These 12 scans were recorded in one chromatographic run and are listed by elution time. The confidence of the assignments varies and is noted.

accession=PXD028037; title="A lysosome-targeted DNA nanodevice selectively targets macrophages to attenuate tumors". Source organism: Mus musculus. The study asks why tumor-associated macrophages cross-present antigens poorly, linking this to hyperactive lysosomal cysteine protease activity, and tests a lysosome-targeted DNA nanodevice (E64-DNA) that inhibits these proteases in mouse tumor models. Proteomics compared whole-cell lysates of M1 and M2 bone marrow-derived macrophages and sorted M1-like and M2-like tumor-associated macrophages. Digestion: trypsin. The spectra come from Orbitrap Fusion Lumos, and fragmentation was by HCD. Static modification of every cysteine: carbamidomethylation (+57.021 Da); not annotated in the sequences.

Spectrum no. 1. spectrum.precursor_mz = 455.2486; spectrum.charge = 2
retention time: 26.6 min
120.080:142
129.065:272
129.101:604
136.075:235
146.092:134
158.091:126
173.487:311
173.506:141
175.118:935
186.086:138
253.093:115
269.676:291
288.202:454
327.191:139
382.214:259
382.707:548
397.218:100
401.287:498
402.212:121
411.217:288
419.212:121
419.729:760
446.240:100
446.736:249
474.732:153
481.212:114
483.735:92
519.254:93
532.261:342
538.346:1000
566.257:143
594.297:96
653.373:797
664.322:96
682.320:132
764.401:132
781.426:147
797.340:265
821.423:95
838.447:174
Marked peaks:
* 129.07 = b(2)
* 158.09 = y(1)-NH3
* 175.12 = y(1)
* 186.09 = internal GQ
* 253.09 = internal DH
* 269.68 = y(4)(2+)
* 288.20 = y(2)
* 327.19 = y(5)(2+)
* 382.21 = y(6)-H2O(2+)
* 382.71 = y(6)-NH3(2+)
* 401.29 = y(3)
* 411.22 = y(7)-NH3(2+)
* 419.73 = y(7)(2+)
* 446.24 = p-H2O(2+)
* 446.74 = p-NH3(2+)
* 538.35 = y(4)
* 653.37 = y(5)
* 764.40 = y(6)-NH3
* 781.43 = y(6)
* 821.42 = y(7)-NH3
* 838.45 = y(7)
ID: AGQDHLLR
P(correct): 0.99
Intensity explained: 69%
From protein: UDP-N-acetylhexosamine pyrophosphorylase-like protein 1 (Uap1l1, Q3TW96)
Protein positions: 14-21

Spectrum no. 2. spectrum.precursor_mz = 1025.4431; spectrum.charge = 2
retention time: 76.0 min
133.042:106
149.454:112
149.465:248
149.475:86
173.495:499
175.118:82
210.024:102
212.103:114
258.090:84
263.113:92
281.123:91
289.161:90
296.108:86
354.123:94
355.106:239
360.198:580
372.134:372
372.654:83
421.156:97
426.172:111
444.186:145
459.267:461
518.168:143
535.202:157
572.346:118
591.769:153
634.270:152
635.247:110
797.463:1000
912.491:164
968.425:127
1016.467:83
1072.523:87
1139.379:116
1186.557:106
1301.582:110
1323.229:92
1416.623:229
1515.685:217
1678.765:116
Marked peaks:
* 133.04 = immonium C(cam)
* 175.12 = y(1)
* 212.10 = b(2)
* 258.09 = internal PC
* 289.16 = y(2)
* 354.12 = b(3)-H2O
* 355.11 = b(3)-NH3
* 360.20 = y(3)
* 372.13 = b(3)
* 421.16 = internal PCY
* 459.27 = y(4)
* 518.17 = b(4)-NH3
* 535.20 = b(4)
* 572.35 = y(5)
* 634.27 = b(5)
* 635.25 = internal PCYVD
* 797.46 = y(7)
* 912.49 = y(8)
* 968.43 = y(16)(2+)
* 1072.52 = y(9)
* 1186.56 = y(10)
* 1301.58 = y(11)
* 1416.62 = y(12)
* 1515.69 = y(13)
* 1678.77 = y(14)
ID: NPCYVDDNCDPQIVANR
P(correct): 0.99
Intensity explained: 71%
From protein: Aldehyde dehydrogenase family 3 member B1 (Aldh3b1, Q80VQ0)
Protein positions: 215-231

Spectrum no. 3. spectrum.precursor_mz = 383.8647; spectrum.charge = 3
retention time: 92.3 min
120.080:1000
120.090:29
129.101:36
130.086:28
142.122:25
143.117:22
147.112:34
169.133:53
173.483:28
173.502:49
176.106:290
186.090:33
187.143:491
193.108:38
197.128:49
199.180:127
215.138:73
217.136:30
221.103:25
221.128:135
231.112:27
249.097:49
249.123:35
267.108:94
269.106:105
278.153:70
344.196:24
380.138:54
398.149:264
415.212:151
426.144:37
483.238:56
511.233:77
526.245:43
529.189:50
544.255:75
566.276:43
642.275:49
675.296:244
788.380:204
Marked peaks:
* 120.08 = immonium F
* 129.10 = y(1)-H2O
* 130.09 = y(1)-NH3
* 147.11 = y(1)
* 187.14 = internal TI-CO
* 197.13 = internal TI-H2O
* 215.14 = internal TI
* 221.13 = a(2)
* 231.11 = b(2)-H2O
* 249.10 = internal EH-H2O
* 249.12 = b(2)
* 267.11 = internal EH
* 269.11 = internal HM
* 278.15 = y(2)
* 344.20 = b(3)-H2O
* 380.14 = internal MEH-H2O
* 398.15 = internal MEH
* 415.21 = y(3)
* 511.23 = internal IMEH
* 526.25 = y(4)-H2O
* 529.19 = internal MEHM
* 544.26 = y(4)
* 675.30 = y(5)
* 788.38 = y(6)
ID: FTIIMEHMK
P(correct): 0.99
Intensity explained: 78%
From protein: Macrophage scavenger receptor types I and II (Msr1, P30204)
Protein positions: 115-123

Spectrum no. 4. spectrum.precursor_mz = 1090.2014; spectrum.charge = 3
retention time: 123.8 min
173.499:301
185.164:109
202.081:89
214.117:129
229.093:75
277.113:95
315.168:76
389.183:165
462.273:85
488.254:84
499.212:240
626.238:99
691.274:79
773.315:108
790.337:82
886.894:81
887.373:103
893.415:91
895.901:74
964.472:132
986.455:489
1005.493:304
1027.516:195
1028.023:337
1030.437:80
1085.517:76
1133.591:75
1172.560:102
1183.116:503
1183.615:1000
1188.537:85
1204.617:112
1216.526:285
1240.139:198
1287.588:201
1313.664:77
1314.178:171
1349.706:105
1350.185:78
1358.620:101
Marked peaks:
* 214.12 = b(2)
* 626.24 = b(6)-NH3
* 773.32 = b(7)-NH3
* 790.34 = b(7)
* 1005.49 = y(9)
* 1027.52 = y(20)(2+)
* 1028.02 = y(20)(2+) isotope
* 1133.59 = y(10)
* 1172.56 = b(23)-NH3(2+)
* 1183.12 = y(23)(2+)
* 1183.62 = y(23)(2+) isotope
* 1204.62 = y(11)
* 1240.14 = y(24)(2+)
* 1313.66 = y(25)(2+)
ID: VNNEDAFNPTISSSTSSVTIAKPMLEETASK
P(correct): 0.90
Intensity explained: 48%
From protein: Epidermal growth factor receptor substrate 15 (Eps15, P42567)
Protein positions: 735-765

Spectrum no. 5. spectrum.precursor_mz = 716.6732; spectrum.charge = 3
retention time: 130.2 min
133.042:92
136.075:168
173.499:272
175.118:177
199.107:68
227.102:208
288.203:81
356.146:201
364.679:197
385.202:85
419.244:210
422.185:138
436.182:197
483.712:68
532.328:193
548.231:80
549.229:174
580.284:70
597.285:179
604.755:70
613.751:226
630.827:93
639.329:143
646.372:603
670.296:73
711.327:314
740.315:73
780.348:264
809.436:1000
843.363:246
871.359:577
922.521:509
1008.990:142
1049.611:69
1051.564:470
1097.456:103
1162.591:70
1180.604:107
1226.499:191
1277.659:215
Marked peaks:
* 133.04 = immonium C(cam)
* 136.08 = immonium Y
* 175.12 = y(1)
* 199.11 = internal PE-CO
* 227.10 = internal PE
* 288.20 = y(2)
* 356.15 = internal PEE
* 385.20 = b(3)
* 419.24 = y(3)
* 436.18 = b(7)(2+)
* 532.33 = y(4)
* 549.23 = b(9)(2+)
* 580.28 = internal PRPDN
* 597.29 = b(5)
* 613.75 = b(10)(2+)
* 630.83 = y(10)-NH3(2+)
* 639.33 = y(10)(2+)
* 646.37 = y(5)
* 670.30 = b(11)(2+)
* 711.33 = b(6)
* 740.32 = internal PRPDNC
* 809.44 = y(6)
* 843.36 = a(7)
* 871.36 = b(7)
* 922.52 = y(7)
* 1008.99 = y(16)(2+)
* 1051.56 = y(8)
* 1097.46 = b(9)
* 1162.59 = y(9)-H2O
* 1180.60 = y(9)
* 1226.50 = b(10)
* 1277.66 = y(10)
ID: MPRPDNCPEELYNIMIR
P(correct): 0.99
Intensity explained: 86%
From protein: Tyrosine-protein kinase HCK (Hck, P08103)
Protein positions: 474-490

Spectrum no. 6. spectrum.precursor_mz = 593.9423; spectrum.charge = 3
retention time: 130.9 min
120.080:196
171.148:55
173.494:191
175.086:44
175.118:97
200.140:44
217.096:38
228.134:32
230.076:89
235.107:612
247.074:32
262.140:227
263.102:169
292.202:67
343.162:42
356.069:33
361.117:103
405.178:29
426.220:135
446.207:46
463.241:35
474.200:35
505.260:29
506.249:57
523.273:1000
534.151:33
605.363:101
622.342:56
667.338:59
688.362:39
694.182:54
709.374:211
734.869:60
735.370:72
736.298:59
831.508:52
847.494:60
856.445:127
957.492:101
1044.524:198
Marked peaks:
* 120.08 = immonium F
* 175.12 = y(1)
* 200.14 = internal NI-CO
* 228.13 = internal NI
* 230.08 = internal DN
* 235.11 = a(2)
* 247.07 = internal MD
* 262.14 = y(5)(2+)
* 263.10 = b(2)
* 343.16 = internal DNI
* 361.12 = internal MDN
* 426.22 = y(4)
* 474.20 = internal MDNI
* 506.25 = y(5)-NH3
* 523.27 = y(5)
* 622.34 = y(6)
* 709.37 = y(7)
* 736.30 = b(6)
* 856.45 = y(8)
* 957.49 = y(9)
* 1044.52 = y(10)
ID: DFMDNISTFSVPGGHR
P(correct): 0.99
Intensity explained: 77%
From protein: Guanylate-binding protein 9 (Gbp9, Q8BTS3)
Protein positions: 414-429

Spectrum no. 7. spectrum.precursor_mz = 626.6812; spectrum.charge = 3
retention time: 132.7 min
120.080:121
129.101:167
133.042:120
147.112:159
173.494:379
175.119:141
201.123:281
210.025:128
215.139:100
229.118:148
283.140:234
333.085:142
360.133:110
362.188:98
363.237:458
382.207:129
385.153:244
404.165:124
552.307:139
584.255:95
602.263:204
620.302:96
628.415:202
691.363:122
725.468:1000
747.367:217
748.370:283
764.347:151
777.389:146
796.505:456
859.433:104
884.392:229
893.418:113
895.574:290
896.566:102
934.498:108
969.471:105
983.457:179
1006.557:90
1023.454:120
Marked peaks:
* 133.04 = immonium C(cam)
* 175.12 = y(1)
* 215.14 = a(2)
* 283.14 = internal QPG
* 360.13 = internal CAQ
* 363.24 = y(7)(2+)
* 382.21 = internal PGQV
* 385.15 = b(3)-H2O
* 584.26 = b(5)-H2O
* 602.26 = b(5)
* 628.42 = y(6)
* 725.47 = y(7)
* 796.51 = y(8)
* 884.39 = b(8)
* 895.57 = y(9)
* 983.46 = b(9)
ID: ELCAQPGQVVAPGALLVR
P(correct): 0.90
Intensity explained: 54%
From protein: RNA polymerase II subunit A C-terminal domain phosphatase (Ctdp1, Q7TSG2)
Protein positions: 93-110

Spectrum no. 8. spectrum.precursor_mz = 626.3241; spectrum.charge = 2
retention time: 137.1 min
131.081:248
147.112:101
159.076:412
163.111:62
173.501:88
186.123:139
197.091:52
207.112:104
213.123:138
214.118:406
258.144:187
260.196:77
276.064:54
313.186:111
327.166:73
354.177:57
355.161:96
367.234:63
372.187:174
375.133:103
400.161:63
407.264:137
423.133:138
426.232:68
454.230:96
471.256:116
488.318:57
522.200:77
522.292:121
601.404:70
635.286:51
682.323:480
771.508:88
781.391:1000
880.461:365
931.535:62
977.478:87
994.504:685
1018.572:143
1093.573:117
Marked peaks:
* 131.08 = a(2)
* 147.11 = y(1)
* 159.08 = b(2)
* 186.12 = internal VN-CO
* 214.12 = internal VN
* 258.14 = b(3)
* 260.20 = y(2)
* 276.06 = internal CD
* 313.19 = internal VNV
* 354.18 = b(4)-H2O
* 355.16 = b(4)-NH3
* 372.19 = b(4)
* 375.13 = internal VCD
* 407.26 = y(3)
* 423.13 = internal CDF
* 454.23 = b(5)-NH3
* 471.26 = b(5)
* 522.20 = internal VCDF
* 522.29 = y(4)
* 682.32 = y(5)
* 781.39 = y(6)
* 880.46 = y(7)
* 977.48 = y(8)-NH3
* 994.50 = y(8)
* 1093.57 = y(9)
ID: SAVNVVCDFLK
P(correct): 0.99
Intensity explained: 83%

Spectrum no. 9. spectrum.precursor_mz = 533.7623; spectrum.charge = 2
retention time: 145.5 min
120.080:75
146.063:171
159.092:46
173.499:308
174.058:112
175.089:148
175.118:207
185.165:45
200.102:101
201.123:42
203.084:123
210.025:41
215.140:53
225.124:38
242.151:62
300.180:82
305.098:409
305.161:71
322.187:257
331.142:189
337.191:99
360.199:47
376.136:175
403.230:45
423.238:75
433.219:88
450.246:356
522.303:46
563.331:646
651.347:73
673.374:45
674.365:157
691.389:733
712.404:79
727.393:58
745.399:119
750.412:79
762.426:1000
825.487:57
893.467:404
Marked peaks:
* 120.08 = immonium F
* 146.06 = a(1)
* 174.06 = b(1)
* 175.09 = internal MA-CO
* 175.12 = y(1)
* 200.10 = internal AQ
* 203.08 = internal MA
* 242.15 = internal QL
* 305.10 = b(2)
* 305.16 = y(2)-NH3
* 322.19 = y(2)
* 331.14 = internal MAQ
* 376.14 = b(3)
* 433.22 = y(3)-NH3
* 450.25 = y(3)
* 563.33 = y(4)
* 674.37 = y(5)-NH3
* 691.39 = y(5)
* 745.40 = y(6)-NH3
* 762.43 = y(6)
* 893.47 = y(7)
ID: (+42.01)-MMAQLQFR
P(correct): 0.99
Intensity explained: 80%
From protein: Proline-serine-threonine phosphatase-interacting protein 1 (Pstpip1, P97814)
Protein positions: 1-8

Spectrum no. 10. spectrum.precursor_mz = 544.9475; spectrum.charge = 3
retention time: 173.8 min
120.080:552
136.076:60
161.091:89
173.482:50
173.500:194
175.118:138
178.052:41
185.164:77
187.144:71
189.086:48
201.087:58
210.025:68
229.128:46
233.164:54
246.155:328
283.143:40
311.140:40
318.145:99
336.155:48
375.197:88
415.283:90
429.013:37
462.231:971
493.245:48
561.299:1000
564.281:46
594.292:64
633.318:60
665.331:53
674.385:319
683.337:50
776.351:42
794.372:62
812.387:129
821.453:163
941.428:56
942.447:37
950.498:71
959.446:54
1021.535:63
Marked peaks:
* 120.08 = immonium F
* 136.08 = immonium Y
* 161.09 = a(2)
* 175.12 = y(1)
* 189.09 = b(2)
* 201.09 = internal AE
* 229.13 = y(2)-NH3
* 246.16 = y(2)
* 283.14 = internal FY-CO
* 311.14 = internal FY
* 318.15 = b(3)-H2O
* 336.16 = b(3)
* 375.20 = y(3)
* 462.23 = y(4)
* 561.30 = y(5)
* 594.29 = b(5)-H2O
* 665.33 = b(6)-H2O
* 674.39 = y(6)
* 683.34 = b(6)
* 794.37 = b(7)-H2O
* 812.39 = b(7)
* 821.45 = y(7)
* 941.43 = b(8)-H2O
* 950.50 = y(8)
* 959.45 = b(8)
* 1021.54 = y(9)
ID: TSFYLAEFLVSEAR
P(correct): 0.99
Intensity explained: 84%
From protein: Gamma-glutamyl hydrolase (Ggh, Q9Z0L8)
Protein positions: 266-279

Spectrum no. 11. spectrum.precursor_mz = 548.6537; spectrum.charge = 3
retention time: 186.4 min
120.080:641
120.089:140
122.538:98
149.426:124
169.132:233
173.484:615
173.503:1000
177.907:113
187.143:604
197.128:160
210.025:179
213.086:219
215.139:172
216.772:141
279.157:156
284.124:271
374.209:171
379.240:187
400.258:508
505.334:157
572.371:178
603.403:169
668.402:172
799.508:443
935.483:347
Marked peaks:
* 120.08 = immonium F
* 187.14 = a(2)
* 197.13 = b(2)-H2O
* 215.14 = b(2)
* 284.12 = internal PDA
* 400.26 = y(7)(2+)
* 799.51 = y(7)
ID: TLPDASLFPVLLVMK
P(correct): 0.60

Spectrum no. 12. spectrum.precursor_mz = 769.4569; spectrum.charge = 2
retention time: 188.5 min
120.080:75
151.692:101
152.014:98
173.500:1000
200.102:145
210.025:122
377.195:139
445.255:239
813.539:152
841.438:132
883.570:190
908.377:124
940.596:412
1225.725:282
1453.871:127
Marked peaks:
* 200.10 = b(3)
* 883.57 = y(8)
* 940.60 = y(9)
* 1225.73 = y(12)
ID: AAGLGDLGAALLQLVR
P(correct): 0.90
Intensity explained: 31%
From protein: Steroid hormone receptor ERR1 (Esrra, O08580)
Protein positions: 298-313